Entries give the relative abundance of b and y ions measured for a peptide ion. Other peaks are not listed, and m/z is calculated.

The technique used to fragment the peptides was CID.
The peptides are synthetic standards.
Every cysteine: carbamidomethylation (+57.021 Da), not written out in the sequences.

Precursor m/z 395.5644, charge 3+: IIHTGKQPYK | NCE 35
[147.11,5](y1) [155.59,1](y2++) [204.12,1](y3++)
[227.18,18](b2) [233.14,2](b4++) [268.15,4](y4++)
[310.18,1](y2) [332.19,4](y5++) [360.71,14](y6++)
[364.23,6](b3) [389.73,100](b7++) [407.23,9](y3)
[411.23,9](y7++) [438.26,6](b8++) [479.76,67](y8++)
[519.79,6](b9++) [522.30,2](b5) [535.29,6](y4)
[536.30,19](y9++) [650.40,3](b6) [720.40,1](y6)
[778.46,1](b7) [821.45,1](y7) [875.51,1](b8)

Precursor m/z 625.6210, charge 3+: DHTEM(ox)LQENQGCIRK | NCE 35
[242.10,1](b4++) [253.09,21](b2) [288.67,1](y4++)
[303.21,3](y2) [315.61,1](b5++) [317.18,1](y5++)
[354.14,4](b3) [381.21,1](y6++) [416.30,3](y3)
[436.18,1](b7++) [438.23,13](y7++) [483.18,4](b4)
[500.71,1](b8++) [502.75,6](y8++) [557.73,3](b9++)
[576.33,9](y4) [621.76,1](b10++) [623.32,1](y10++)
[630.22,3](b5) [633.35,14](y5) [650.27,1](b11++)
[696.84,11](y11++) [743.30,5](b6) [761.36,36](y12++)
[761.41,36](y6) [811.88,100](y13++) [864.88,9](b14++)
[871.36,4](b7) [875.45,6](y7) [1000.40,4](b8)
[1004.49,4](y8) [1114.45,1](b9) [1132.55,1](y9)
[1242.51,1](b10) [1245.64,1](y10) [1392.67,1](y11)
[1459.56,1](b12)

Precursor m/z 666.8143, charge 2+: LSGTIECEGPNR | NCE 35
[201.12,2](b2) [258.14,1](b3) [289.16,1](y2)
[359.19,10](b4) [366.66,1](y6++) [386.21,21](y3)
[431.18,1](y7++) [443.24,52](y4) [472.28,10](b5)
[538.25,4](y9++) [566.76,31](y10++) [572.28,20](y5)
[601.32,18](b6) [610.27,20](y11++) [732.31,57](y6)
[761.35,3](b7) [861.35,100](y7) [890.39,12](b8)
[947.41,7](b9) [974.44,36](y8) [1044.47,1](b10)
[1075.48,5](y9) [1132.51,14](y10) [1158.51,4](b11)
[1219.54,2](y11)

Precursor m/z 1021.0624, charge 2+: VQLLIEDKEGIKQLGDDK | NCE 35
[341.22,12](b3) [377.17,1](y3) [434.19,5](y4)
[454.30,11](b4) [487.27,1](y9++) [547.27,10](y5)
[563.31,1](b10++) [567.39,8](b5) [615.84,2](y11++)
[673.35,1](y12++) [675.33,8](y6) [696.43,6](b6)
[737.87,1](y13++) [747.93,3](b13++) [794.41,6](y14++)
[803.43,19](y7) [804.47,7](b14++) [811.46,12](b7)
[832.98,1](b15++) [850.96,11](y15++) [890.50,33](b16++)
[907.50,100](y16++) [916.51,5](y8) [939.55,11](b8)
[948.01,79](b17++) [971.53,4](y17++) [973.53,27](y9)
[1068.59,17](b9) [1102.57,15](y10) [1125.61,6](b10)
[1230.67,39](y11) [1238.70,20](b11) [1345.70,21](y12)
[1366.79,11](b12) [1474.74,22](y13) [1494.85,5](b13)
[1587.82,15](y14) [1607.94,10](b14) [1664.96,3](b15)
[1700.91,5](y15) [1779.99,7](b16) [1813.99,5](y16)
[1895.01,1](b17)

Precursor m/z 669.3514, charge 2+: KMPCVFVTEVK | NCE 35
[246.18,8](y2) [260.14,8](b2) [288.17,1](y5++)
[357.20,4](b3) [375.22,1](y3) [382.19,1](b6++)
[411.24,1](y7++) [431.72,1](b7++) [476.27,5](y4)
[482.24,1](b8++) [491.26,3](y8++) [517.23,1](b4)
[539.78,55](y9++) [546.76,1](b9++) [575.34,3](y5)
[596.30,2](b10++) [605.30,50](y10++) [616.29,4](b5)
[722.41,11](y6) [763.36,1](b6) [821.48,9](y7)
[862.43,2](b7) [963.48,1](b8) [981.51,6](y8)
[1078.56,100](y9) [1092.52,15](b9) [1191.59,6](b10)
[1209.60,13](y10)

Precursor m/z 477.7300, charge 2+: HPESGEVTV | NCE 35
[219.13,30](y2) [226.10,1](b4++) [235.12,1](b2)
[318.20,6](y3) [319.13,1](b6++) [364.16,1](b3)
[368.67,4](b7++) [419.19,100](b8++) [447.24,1](y4)
[451.19,1](b4) [504.27,1](y5) [508.22,1](b5)
[591.30,1](y6) [637.26,8](b6) [720.34,1](y7)
[736.33,49](b7) [837.37,31](b8)

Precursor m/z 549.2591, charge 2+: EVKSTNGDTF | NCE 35
[166.09,67](y1) [229.12,15](b2) [267.13,100](y2)
[273.15,1](b5++) [330.17,1](b6++) [357.21,9](b3)
[382.16,13](y3) [416.20,1](b8++) [435.20,40](y8++)
[439.18,27](y4) [444.25,8](b4) [466.72,84](b9++)
[484.74,3](y9++) [553.23,3](y5) [654.27,10](y6)
[659.34,17](b6) [716.36,6](b7) [741.30,72](y7)
[831.38,44](b8) [869.40,78](y8) [932.43,47](b9)
[968.47,1](y9)

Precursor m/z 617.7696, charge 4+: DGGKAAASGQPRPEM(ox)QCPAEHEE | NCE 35
[207.58,1](y3++) [215.11,1](b5++) [230.08,1](b3)
[250.63,1](b6++) [272.11,1](y4++) [277.10,1](y2)
[286.15,1](b7++) [307.62,1](y5++) [329.66,1](b8++)
[356.15,13](y6++) [358.17,4](b4) [398.54,1](b13+++)
[414.16,4](y3) [422.20,30](b10++) [429.21,1](b5)
[436.17,5](y7++) [470.73,1](b11++) [490.56,3](b15+++)
[500.20,8](y8++) [500.25,8](b6) [510.21,1](y12+++)
[533.25,13](b16+++) [542.56,12](y13+++) [543.20,6](y4)
[548.78,6](b12++) [571.28,8](b7) [573.71,5](y9++)
[585.25,3](y14+++) [597.30,3](b13++) [604.25,6](y15+++)
[656.94,1](y17+++) [658.32,7](b8) [661.83,3](b14++)
[680.62,1](y18+++) [686.76,3](y11++) [704.30,2](y19+++)
[711.29,100](y6) [715.34,3](b9) [731.33,4](b21+++)
[735.34,19](b15++) [764.81,2](y12++) [774.34,8](b22+++)
[799.37,21](b16++) [813.34,78](y13++) [843.40,28](b10)
[871.33,8](y7) [877.37,2](y14++) [879.39,18](b17++)
[905.88,1](y15++) [940.45,1](b11) [949.39,1](y16++)
[963.43,1](b19++) [999.38,2](y8) [1020.43,1](y18++)
[1027.95,1](b20++) [1146.42,1](y9) [1275.46,1](y10)
[1372.51,1](y11)